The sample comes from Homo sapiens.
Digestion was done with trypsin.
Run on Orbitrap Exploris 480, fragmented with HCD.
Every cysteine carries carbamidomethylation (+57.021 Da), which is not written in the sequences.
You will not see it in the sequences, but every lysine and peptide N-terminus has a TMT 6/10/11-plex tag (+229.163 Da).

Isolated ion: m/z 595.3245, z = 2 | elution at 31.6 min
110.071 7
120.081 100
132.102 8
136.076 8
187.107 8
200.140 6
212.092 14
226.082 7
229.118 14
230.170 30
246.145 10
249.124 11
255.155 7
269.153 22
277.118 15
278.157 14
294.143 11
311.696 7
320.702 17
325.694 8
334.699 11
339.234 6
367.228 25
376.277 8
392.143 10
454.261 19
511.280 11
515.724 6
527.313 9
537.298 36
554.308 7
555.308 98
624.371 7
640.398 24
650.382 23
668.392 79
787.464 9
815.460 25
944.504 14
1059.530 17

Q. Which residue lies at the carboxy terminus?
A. Leucine or isoleucine (L/I).

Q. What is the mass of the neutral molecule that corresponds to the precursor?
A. Neutral mass: 1188.634 Da; formula: (m/z − 1.00728) × 2.

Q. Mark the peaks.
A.
H immonium	110.07
F immonium	120.08
y1	132.10
y2-NH3	229.12
tag ion	230.17
y2	246.15
int. FE-CO	249.12
int. FE	277.12
b4-H2O++	325.69
b4++	334.70
a1	339.23
b1	367.23
b2	454.26
a3	527.31
b3-H2O	537.30
b3	555.31
a4	640.40
b4-H2O	650.38
b4	668.39
a5	787.46
b5	815.46
b6	944.50

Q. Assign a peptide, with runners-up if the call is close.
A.
* HSTIFENL (99%)